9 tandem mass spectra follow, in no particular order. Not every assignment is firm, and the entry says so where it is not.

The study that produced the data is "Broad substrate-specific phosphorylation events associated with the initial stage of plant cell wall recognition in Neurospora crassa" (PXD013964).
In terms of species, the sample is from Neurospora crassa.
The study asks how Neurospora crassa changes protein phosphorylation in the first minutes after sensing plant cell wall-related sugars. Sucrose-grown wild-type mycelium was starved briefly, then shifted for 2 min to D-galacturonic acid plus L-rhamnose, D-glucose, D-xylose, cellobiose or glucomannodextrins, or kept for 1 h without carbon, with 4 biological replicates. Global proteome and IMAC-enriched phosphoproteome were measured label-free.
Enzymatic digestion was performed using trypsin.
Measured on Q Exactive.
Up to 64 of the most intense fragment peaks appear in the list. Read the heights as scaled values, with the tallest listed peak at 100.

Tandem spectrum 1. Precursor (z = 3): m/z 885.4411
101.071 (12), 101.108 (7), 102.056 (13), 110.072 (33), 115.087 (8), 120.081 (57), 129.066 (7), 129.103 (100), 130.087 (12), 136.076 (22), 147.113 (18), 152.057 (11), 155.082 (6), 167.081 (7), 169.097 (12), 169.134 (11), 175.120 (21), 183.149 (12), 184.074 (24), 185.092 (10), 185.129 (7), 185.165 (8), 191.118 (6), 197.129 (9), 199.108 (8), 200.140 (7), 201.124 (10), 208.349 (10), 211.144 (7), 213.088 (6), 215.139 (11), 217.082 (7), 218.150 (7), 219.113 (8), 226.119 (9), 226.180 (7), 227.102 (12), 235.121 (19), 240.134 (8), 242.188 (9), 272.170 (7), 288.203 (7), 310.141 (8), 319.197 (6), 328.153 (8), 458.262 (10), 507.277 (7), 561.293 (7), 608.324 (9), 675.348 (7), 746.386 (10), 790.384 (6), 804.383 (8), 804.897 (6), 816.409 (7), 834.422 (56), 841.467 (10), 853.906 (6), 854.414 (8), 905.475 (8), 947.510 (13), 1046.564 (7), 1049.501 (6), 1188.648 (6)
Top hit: KLTDYKSS[Phospho]PHVEAAVIPETTSTAK at M+1
Confidence in the match: 0.65
Alternative assignments: KLTDYKS[Phospho]SPHVEAAVIPETTSTAK at M+1 [0.20]; KLTDY[Phospho]KSSPHVEAAVIPETTSTAK at M+1 [0.10]
Too few site-determining ions to place the modification firmly.
Peak annotations, taking the likeliest candidate:
101.071 12 ?
101.108 7 a1
102.056 13 imm. E
110.072 33 imm. H
115.087 8 ?
120.081 57 ?
129.066 7 ?
129.103 100 y1-H2O
130.087 12 y1-NH3
136.076 22 imm. Y
147.113 18 y1
152.057 11 ?
155.082 6 ?
167.081 7 ?
169.097 12 ?
169.134 11 ?
175.120 21 ?
183.149 12 ?
184.074 24 ?
185.092 10 ?
185.129 7 ?
185.165 8 ?
191.118 6 ?
197.129 9 ?
199.108 8 ?
200.140 7 y2-H2O
201.124 10 y2-NH3
208.349 10 ?
211.144 7 ?
213.088 6 ?
215.139 11 ?
217.082 7 ?
218.150 7 y2
219.113 8 ?
226.119 9 ?
226.180 7 ?
227.102 12 ?
235.121 19 ?
240.134 8 ?
242.188 9 b2
272.170 7 ?
288.203 7 ?
310.141 8 internal PET-H2O
319.197 6 y3
328.153 8 internal PET
458.262 10 b4
507.277 7 y5
561.293 7 ?
608.324 9 y6
675.348 7 ?
746.386 10 ?
790.384 6 ?
804.383 8 b14++
804.897 6 ?
816.409 7 y8-H2O
834.422 56 y8
841.467 10 ?
853.906 6 b15++
854.414 8 b15++ iso1
905.475 8 b8-H3PO4
947.510 13 y9
1046.564 7 y10
1049.501 6 ?
1188.648 6 y12

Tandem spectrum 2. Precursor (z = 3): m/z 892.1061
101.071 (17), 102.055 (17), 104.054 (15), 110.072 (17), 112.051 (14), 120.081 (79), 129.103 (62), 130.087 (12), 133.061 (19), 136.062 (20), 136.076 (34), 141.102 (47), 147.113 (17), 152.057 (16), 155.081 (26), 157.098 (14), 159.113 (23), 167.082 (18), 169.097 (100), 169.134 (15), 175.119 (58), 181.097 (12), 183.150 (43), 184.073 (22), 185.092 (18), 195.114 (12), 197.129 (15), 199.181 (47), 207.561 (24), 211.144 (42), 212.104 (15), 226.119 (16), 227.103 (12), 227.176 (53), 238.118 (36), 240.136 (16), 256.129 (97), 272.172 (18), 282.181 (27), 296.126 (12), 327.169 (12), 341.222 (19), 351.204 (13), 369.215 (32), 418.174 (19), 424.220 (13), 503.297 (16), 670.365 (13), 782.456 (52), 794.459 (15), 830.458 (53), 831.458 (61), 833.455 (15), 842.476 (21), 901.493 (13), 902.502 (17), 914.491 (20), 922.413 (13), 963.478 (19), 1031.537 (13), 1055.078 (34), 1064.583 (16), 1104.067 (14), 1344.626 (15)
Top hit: IPASPAISTSALYS[Phospho]PRTPLS[Phospho]AASVR at M+1
Confidence in the match: 0.30
Alternative assignments: IPASPAISTSALY[Phospho]SPRTPLS[Phospho]AASVR at M+1 [0.10]; IPASPAIS[Phospho]TSALYSPRTPLS[Phospho]AASVR at M+1 [0.10]; IPASPAISTS[Phospho]ALYSPRTPLS[Phospho]AASVR at M+1 [0.10]; anything else [0.40]
Too few site-determining ions to place the modification firmly.
Peak annotations, taking the likeliest candidate:
101.071 17 ?
102.055 17 ?
104.054 15 ?
110.072 17 ?
112.051 14 ?
120.081 79 ?
129.103 62 ?
130.087 12 ?
133.061 19 ?
136.062 20 ?
136.076 34 imm. Y
141.102 47 ?
147.113 17 ?
152.057 16 ?
155.081 26 ?
157.098 14 ?
159.113 23 ?
167.082 18 ?
169.097 100 ?
169.134 15 ?
175.119 58 y1
181.097 12 ?
183.150 43 a2
184.073 22 ?
185.092 18 ?
195.114 12 ?
197.129 15 ?
199.181 47 ?
207.561 24 ?
211.144 42 b2
212.104 15 ?
226.119 16 ?
227.103 12 ?
227.176 53 ?
238.118 36 internal PAS-H2O
240.136 16 ?
256.129 97 internal PAS
272.172 18 ?
282.181 27 b3
296.126 12 ?
327.169 12 internal ASPA
341.222 19 ?
351.204 13 b4-H2O
369.215 32 b4
418.174 19 ?
424.220 13 internal PASPA
503.297 16 y5
670.365 13 ?
782.456 52 y8-H3PO4
794.459 15 ?
830.458 53 ?
831.458 61 ?
833.455 15 ?
842.476 21 ?
901.493 13 ?
902.502 17 ?
914.491 20 ?
922.413 13 ?
963.478 19 ?
1031.537 13 ?
1055.078 34 ?
1064.583 16 ?
1104.067 14 y21-H3PO4++
1344.626 15 ?

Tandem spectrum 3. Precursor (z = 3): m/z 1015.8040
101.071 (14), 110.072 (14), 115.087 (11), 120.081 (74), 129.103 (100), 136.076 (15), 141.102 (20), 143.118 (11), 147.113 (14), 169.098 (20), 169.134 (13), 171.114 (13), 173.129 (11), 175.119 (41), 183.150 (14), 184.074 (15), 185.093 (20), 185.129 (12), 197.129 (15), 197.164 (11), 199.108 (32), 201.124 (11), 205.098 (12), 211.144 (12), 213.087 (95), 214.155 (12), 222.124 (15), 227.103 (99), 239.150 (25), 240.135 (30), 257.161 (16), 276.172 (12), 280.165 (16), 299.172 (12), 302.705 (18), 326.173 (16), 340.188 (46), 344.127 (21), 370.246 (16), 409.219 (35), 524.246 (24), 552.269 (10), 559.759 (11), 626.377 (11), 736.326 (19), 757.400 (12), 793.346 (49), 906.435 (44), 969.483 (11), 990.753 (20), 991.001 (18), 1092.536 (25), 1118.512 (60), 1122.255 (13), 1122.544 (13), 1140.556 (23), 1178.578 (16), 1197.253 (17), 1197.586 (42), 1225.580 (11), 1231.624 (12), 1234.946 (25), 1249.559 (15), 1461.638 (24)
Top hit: FKS[Phospho]PLAMTSSIPELPDMPDIGPDDSFR at M+2
Confidence in the match: 0.90
Modified residues: phosphorylation on S3
Calculated monoisotopic mass: 3042.3756 Da
Matched intensity: 34%
Peak annotations:
101.071 14 ?
110.072 14 ?
115.087 11 ?
120.081 74 imm. F
129.103 100 ?
136.076 15 ?
141.102 20 ?
143.118 11 ?
147.113 14 ?
169.098 20 ?
169.134 13 ?
171.114 13 ?
173.129 11 ?
175.119 41 y1
183.150 14 ?
184.074 15 ?
185.093 20 ?
185.129 12 ?
197.129 15 ?
197.164 11 ?
199.108 32 ?
201.124 11 ?
205.098 12 ?
211.144 12 ?
213.087 95 ?
214.155 12 ?
222.124 15 ?
227.103 99 ?
239.150 25 ?
240.135 30 ?
257.161 16 ?
276.172 12 b2
280.165 16 ?
299.172 12 ?
302.705 18 ?
326.173 16 internal LPD
340.188 46 internal IPE
344.127 21 internal PDM
370.246 16 ?
409.219 35 y3
524.246 24 y4
552.269 10 internal PELPD
559.759 11 y10++
626.377 11 ?
736.326 19 y6
757.400 12 b7-H3PO4
793.346 49 y7
906.435 44 y8
969.483 11 ?
990.753 20 ?
991.001 18 ?
1092.536 25 ?
1118.512 60 y10
1122.255 13 ?
1122.544 13 ?
1140.556 23 ?
1178.578 16 ?
1197.253 17 ?
1197.586 42 ?
1225.580 11 b11-H2O
1231.624 12 ?
1234.946 25 ?
1249.559 15 y11
1461.638 24 y13

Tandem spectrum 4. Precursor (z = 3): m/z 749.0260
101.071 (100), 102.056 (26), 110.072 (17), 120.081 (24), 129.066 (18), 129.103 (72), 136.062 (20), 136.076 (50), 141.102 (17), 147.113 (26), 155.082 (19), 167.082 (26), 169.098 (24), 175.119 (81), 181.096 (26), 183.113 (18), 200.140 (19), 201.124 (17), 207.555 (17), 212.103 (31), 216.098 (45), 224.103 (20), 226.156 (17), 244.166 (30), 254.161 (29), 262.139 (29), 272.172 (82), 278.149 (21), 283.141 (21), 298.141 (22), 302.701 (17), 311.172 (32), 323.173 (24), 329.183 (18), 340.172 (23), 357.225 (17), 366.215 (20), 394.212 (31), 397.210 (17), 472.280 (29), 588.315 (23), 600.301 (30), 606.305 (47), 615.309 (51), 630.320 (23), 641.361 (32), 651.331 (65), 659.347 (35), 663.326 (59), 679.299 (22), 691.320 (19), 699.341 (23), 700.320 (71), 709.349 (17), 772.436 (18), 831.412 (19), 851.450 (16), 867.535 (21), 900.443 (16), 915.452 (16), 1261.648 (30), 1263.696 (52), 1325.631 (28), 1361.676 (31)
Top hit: LSQVAS[Phospho]PGVPNAQAM[Oxidation]LNHASR at M+1
Confidence in the match: 0.55
Alternative assignments: anything else [0.45]
Peak annotations:
101.071 100 imm. Q
102.056 26 ?
110.072 17 imm. H
120.081 24 ?
129.066 18 ?
129.103 72 ?
136.062 20 ?
136.076 50 ?
141.102 17 ?
147.113 26 ?
155.082 19 ?
167.082 26 ?
169.098 24 ?
175.119 81 y1
181.096 26 ?
183.113 18 b2-H2O
200.140 19 ?
201.124 17 b2
207.555 17 ?
212.103 31 ?
216.098 45 ?
224.103 20 ?
226.156 17 ?
244.166 30 ?
254.161 29 ?
262.139 29 ?
272.172 82 ?
278.149 21 ?
283.141 21 ?
298.141 22 ?
302.701 17 ?
311.172 32 b3-H2O
323.173 24 ?
329.183 18 b3
340.172 23 ?
357.225 17 ?
366.215 20 ?
394.212 31 ?
397.210 17 ?
472.280 29 ?
588.315 23 ?
600.301 30 ?
606.305 47 ?
615.309 51 ?
630.320 23 ?
641.361 32 ?
651.331 65 ?
659.347 35 ?
663.326 59 y12++
679.299 22 ?
691.320 19 ?
699.341 23 ?
700.320 71 ?
709.349 17 ?
772.436 18 ?
831.412 19 ?
851.450 16 y8-CH4SO
867.535 21 ?
900.443 16 ?
915.452 16 y8
1261.648 30 y12-CH4SO
1263.696 52 ?
1325.631 28 y12
1361.676 31 ?

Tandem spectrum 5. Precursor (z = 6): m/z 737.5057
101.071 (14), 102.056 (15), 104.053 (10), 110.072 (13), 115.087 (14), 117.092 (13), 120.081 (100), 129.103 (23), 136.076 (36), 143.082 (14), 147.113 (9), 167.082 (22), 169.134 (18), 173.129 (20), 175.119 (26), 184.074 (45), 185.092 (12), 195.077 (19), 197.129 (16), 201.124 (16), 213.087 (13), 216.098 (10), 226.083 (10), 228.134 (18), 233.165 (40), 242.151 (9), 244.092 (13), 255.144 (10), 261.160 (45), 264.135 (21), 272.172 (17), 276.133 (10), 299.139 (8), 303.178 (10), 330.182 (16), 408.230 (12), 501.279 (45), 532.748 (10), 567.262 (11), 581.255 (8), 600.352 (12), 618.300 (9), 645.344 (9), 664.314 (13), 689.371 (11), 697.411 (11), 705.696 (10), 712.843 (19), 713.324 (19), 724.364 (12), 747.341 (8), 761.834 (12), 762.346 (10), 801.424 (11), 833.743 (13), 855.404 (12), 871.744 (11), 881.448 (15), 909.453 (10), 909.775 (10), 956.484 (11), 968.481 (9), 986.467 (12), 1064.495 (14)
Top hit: AAVQFGAFSLNEEDDIDGDREEPETRPQPPQDS[Phospho]PVTQPR at M+2
Confidence in the match: 0.85
Alternative assignments: anything else [0.15]
Modified residues: phosphorylation on S33
Calculated monoisotopic mass: 4416.9772 Da
Matched intensity: 31%
Peak annotations:
101.071 14 imm. Q
102.056 15 imm. E
104.053 10 ?
110.072 13 ?
115.087 14 a2
117.092 13 ?
120.081 100 imm. F
129.103 23 ?
136.076 36 ?
143.082 14 b2
147.113 9 ?
167.082 22 ?
169.134 18 ?
173.129 20 ?
175.119 26 y1
184.074 45 ?
185.092 12 ?
195.077 19 ?
197.129 16 ?
201.124 16 ?
213.087 13 ?
216.098 10 ?
226.083 10 ?
228.134 18 ?
233.165 40 ?
242.151 9 b3
244.092 13 ?
255.144 10 y2-NH3
261.160 45 ?
264.135 21 ?
272.172 17 y2
276.133 10 internal FGA
299.139 8 ?
303.178 10 ?
330.182 16 ?
408.230 12 ?
501.279 45 y4
532.748 10 ?
567.262 11 ?
581.255 8 ?
600.352 12 y5
618.300 9 ?
645.344 9 b7
664.314 13 ?
689.371 11 ?
697.411 11 y6
705.696 10 ?
712.843 19 ?
713.324 19 ?
724.364 12 ?
747.341 8 ?
761.834 12 ?
762.346 10 ?
801.424 11 ?
833.743 13 ?
855.404 12 ?
871.744 11 ?
881.448 15 y8-H3PO4
909.453 10 ?
909.775 10 ?
956.484 11 y17-H3PO4++
968.481 9 ?
986.467 12 ?
1064.495 14 ?

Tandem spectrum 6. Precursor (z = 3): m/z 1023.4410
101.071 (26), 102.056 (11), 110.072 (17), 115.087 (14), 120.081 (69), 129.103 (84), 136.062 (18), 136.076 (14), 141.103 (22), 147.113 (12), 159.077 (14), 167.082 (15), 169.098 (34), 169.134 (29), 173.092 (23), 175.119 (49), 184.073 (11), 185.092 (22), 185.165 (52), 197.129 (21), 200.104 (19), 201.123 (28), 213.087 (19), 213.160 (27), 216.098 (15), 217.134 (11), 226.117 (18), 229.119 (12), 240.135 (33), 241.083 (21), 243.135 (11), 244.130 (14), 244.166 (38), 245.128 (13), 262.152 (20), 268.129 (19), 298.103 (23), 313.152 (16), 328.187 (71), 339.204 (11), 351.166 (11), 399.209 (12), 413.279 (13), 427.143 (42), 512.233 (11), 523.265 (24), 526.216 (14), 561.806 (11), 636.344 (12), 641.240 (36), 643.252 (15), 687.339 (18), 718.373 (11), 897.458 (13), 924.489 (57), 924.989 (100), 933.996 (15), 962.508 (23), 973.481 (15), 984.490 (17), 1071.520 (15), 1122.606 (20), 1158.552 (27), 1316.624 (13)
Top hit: MDS[Phospho]FN[Deamidated]TIGFAEPSTTASASSSNFINFSR at M+1
Confidence in the match: 0.45
Alternative assignments: MDS[Phospho]FNTIGFAEPSTTASASSSNFINFSR at M+2 [0.20]; MDSFNT[Phospho]IGFAEPSTTASASSSNFINFSR at M+2 [0.10]; anything else [0.25]
Peak annotations, taking the likeliest candidate:
101.071 26 ?
102.056 11 imm. E
110.072 17 ?
115.087 14 ?
120.081 69 imm. F
129.103 84 ?
136.062 18 ?
136.076 14 ?
141.103 22 ?
147.113 12 ?
159.077 14 ?
167.082 15 ?
169.098 34 ?
169.134 29 ?
173.092 23 ?
175.119 49 y1
184.073 11 ?
185.092 22 ?
185.165 52 ?
197.129 21 ?
200.104 19 ?
201.123 28 ?
213.087 19 ?
213.160 27 ?
216.098 15 ?
217.134 11 ?
226.117 18 ?
229.119 12 ?
240.135 33 ?
241.083 21 ?
243.135 11 ?
244.130 14 ?
244.166 38 ?
245.128 13 y2-NH3
262.152 20 y2
268.129 19 ?
298.103 23 ?
313.152 16 ?
328.187 71 ?
339.204 11 ?
351.166 11 ?
399.209 12 ?
413.279 13 ?
427.143 42 ?
512.233 11 ?
523.265 24 y4
526.216 14 ?
561.806 11 ?
636.344 12 y5
641.240 36 ?
643.252 15 ?
687.339 18 ?
718.373 11 ?
897.458 13 y7
924.489 57 ?
924.989 100 ?
933.996 15 ?
962.508 23 ?
973.481 15 ?
984.490 17 y8
1071.520 15 y9
1122.606 20 ?
1158.552 27 y10
1316.624 13 y12

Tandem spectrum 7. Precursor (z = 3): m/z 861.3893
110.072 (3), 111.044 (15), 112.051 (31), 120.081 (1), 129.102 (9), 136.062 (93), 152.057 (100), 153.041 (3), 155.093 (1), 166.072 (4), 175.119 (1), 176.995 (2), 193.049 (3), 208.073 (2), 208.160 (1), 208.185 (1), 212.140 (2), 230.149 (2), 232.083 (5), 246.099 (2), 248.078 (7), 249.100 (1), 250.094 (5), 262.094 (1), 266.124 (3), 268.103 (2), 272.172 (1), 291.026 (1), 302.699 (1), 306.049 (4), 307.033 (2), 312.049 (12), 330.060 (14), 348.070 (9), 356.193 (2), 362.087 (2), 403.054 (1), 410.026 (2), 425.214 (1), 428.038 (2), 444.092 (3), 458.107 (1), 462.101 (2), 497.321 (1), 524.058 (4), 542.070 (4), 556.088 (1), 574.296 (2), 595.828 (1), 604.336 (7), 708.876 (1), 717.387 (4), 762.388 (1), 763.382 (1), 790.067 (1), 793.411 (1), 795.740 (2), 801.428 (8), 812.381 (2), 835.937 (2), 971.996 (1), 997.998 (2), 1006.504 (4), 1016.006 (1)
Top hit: S[Phospho]GTKSGTNS[Phospho]PAPEPQANGSRPKPR at M+1
Confidence in the match: 0.40
Alternative assignments: SGT[Phospho]KSGTNS[Phospho]PAPEPQANGSRPKPR at M+1 [0.25]; SGTKS[Phospho]GTNS[Phospho]PAPEPQANGSRPKPR at M+1 [0.20]; anything else [0.15]
Too few site-determining ions to place the modification firmly.
Peak annotations, taking the likeliest candidate:
110.072 3 ?
111.044 15 ?
112.051 31 ?
120.081 1 ?
129.102 9 ?
136.062 93 ?
152.057 100 ?
153.041 3 ?
155.093 1 ?
166.072 4 ?
175.119 1 y1
176.995 2 ?
193.049 3 ?
208.073 2 ?
208.160 1 ?
208.185 1 ?
212.140 2 ?
230.149 2 ?
232.083 5 ?
246.099 2 ?
248.078 7 ?
249.100 1 ?
250.094 5 ?
262.094 1 ?
266.124 3 ?
268.103 2 ?
272.172 1 y2
291.026 1 ?
302.699 1 ?
306.049 4 ?
307.033 2 ?
312.049 12 ?
330.060 14 ?
348.070 9 ?
356.193 2 b4-H3PO4
362.087 2 ?
403.054 1 ?
410.026 2 ?
425.214 1 ?
428.038 2 ?
444.092 3 ?
458.107 1 ?
462.101 2 ?
497.321 1 y4
524.058 4 ?
542.070 4 ?
556.088 1 ?
574.296 2 ?
595.828 1 y11-NH3++
604.336 7 y11++
708.876 1 y13-NH3++
717.387 4 y13++
762.388 1 ?
763.382 1 ?
790.067 1 ?
793.411 1 ?
795.740 2 ?
801.428 8 y15++
812.381 2 ?
835.937 2 y16-H3PO4++
971.996 1 y19-H3PO4++
997.998 2 ?
1006.504 4 ?
1016.006 1 ?

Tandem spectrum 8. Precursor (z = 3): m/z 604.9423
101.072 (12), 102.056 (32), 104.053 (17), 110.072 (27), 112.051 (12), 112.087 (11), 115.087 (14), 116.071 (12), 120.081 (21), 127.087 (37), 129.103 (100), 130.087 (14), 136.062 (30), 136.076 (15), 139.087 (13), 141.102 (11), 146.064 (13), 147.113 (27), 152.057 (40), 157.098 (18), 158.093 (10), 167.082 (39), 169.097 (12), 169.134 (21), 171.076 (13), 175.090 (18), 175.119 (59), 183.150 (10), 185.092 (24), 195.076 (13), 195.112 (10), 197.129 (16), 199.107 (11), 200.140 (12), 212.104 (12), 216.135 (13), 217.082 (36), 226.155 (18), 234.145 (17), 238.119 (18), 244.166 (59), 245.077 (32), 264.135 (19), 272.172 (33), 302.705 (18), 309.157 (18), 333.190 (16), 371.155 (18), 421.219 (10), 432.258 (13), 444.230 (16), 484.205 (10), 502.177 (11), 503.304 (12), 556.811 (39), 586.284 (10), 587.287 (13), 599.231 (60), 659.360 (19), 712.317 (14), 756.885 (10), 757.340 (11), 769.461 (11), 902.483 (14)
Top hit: PPSSDDITSGVSKMS[Phospho]PK
Confidence in the match: 0.95
Modified residues: phosphorylation on S15
Calculated monoisotopic mass: 1811.8012 Da
Matched intensity: 33%
Peak annotations:
101.072 12 ?
102.056 32 ?
104.053 17 imm. M
110.072 27 ?
112.051 12 ?
112.087 11 ?
115.087 14 ?
116.071 12 ?
120.081 21 ?
127.087 37 ?
129.103 100 y1-H2O
130.087 14 y1-NH3
136.062 30 ?
136.076 15 ?
139.087 13 ?
141.102 11 ?
146.064 13 ?
147.113 27 y1
152.057 40 ?
157.098 18 y3-H3PO4++
158.093 10 ?
167.082 39 ?
169.097 12 ?
169.134 21 ?
171.076 13 ?
175.090 18 ?
175.119 59 ?
183.150 10 ?
185.092 24 ?
195.076 13 ?
195.112 10 b2
197.129 16 ?
199.107 11 ?
200.140 12 ?
212.104 12 ?
216.135 13 ?
217.082 36 ?
226.155 18 y2-H2O
234.145 17 ?
238.119 18 ?
244.166 59 y2
245.077 32 ?
264.135 19 b3-H2O
272.172 33 ?
302.705 18 ?
309.157 18 ?
333.190 16 ?
371.155 18 ?
421.219 10 ?
432.258 13 ?
444.230 16 y4-H3PO4
484.205 10 b5
502.177 11 internal PSSDD
503.304 12 ?
556.811 39 ?
586.284 10 ?
587.287 13 ?
599.231 60 b6
659.360 19 y6-H3PO4
712.317 14 b7
756.885 10 ?
757.340 11 y6
769.461 11 ?
902.483 14 y9-H3PO4

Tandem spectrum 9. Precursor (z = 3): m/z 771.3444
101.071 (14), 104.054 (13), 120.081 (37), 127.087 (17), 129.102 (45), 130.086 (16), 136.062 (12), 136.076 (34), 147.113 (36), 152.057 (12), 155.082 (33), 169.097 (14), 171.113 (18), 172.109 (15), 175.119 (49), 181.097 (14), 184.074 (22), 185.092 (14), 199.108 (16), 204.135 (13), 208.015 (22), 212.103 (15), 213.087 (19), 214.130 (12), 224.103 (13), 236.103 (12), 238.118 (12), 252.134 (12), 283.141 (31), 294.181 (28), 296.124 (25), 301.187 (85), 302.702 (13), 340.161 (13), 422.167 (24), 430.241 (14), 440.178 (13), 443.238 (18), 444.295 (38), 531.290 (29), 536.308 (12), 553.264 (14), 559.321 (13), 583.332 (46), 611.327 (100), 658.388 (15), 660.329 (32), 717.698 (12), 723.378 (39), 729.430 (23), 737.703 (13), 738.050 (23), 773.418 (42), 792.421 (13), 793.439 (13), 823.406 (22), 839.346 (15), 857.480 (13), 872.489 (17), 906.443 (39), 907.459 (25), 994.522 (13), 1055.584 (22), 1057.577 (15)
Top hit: RGT[Phospho]FDS[Phospho]LYGPGQVIETGPTR at M+1
Confidence in the match: 0.70
Alternative assignments: RGT[Phospho]FDSLY[Phospho]GPGQVIETGPTR at M+1 [0.10]; RGTFDS[Phospho]LY[Phospho]GPGQVIETGPTR at M+1 [0.10]
Too few site-determining ions to place the modification firmly.
Peak annotations, taking the likeliest candidate:
101.071 14 imm. Q
104.054 13 ?
120.081 37 imm. F
127.087 17 ?
129.102 45 ?
130.086 16 ?
136.062 12 ?
136.076 34 imm. Y
147.113 36 ?
152.057 12 ?
155.082 33 ?
169.097 14 ?
171.113 18 ?
172.109 15 ?
175.119 49 y1
181.097 14 ?
184.074 22 ?
185.092 14 ?
199.108 16 ?
204.135 13 ?
208.015 22 ?
212.103 15 ?
213.087 19 ?
214.130 12 b2
224.103 13 ?
236.103 12 ?
238.118 12 ?
252.134 12 ?
283.141 31 ?
294.181 28 ?
296.124 25 ?
301.187 85 ?
302.702 13 ?
340.161 13 ?
422.167 24 ?
430.241 14 y4
440.178 13 ?
443.238 18 ?
444.295 38 ?
531.290 29 y5
536.308 12 ?
553.264 14 ?
559.321 13 ?
583.332 46 ?
611.327 100 ?
658.388 15 ?
660.329 32 y6
717.698 12 ?
723.378 39 ?
729.430 23 ?
737.703 13 ?
738.050 23 ?
773.418 42 y7
792.421 13 ?
793.439 13 ?
823.406 22 ?
839.346 15 b7-H3PO4
857.480 13 ?
872.489 17 y8
906.443 39 ?
907.459 25 ?
994.522 13 ?
1055.584 22 ?
1057.577 15 y10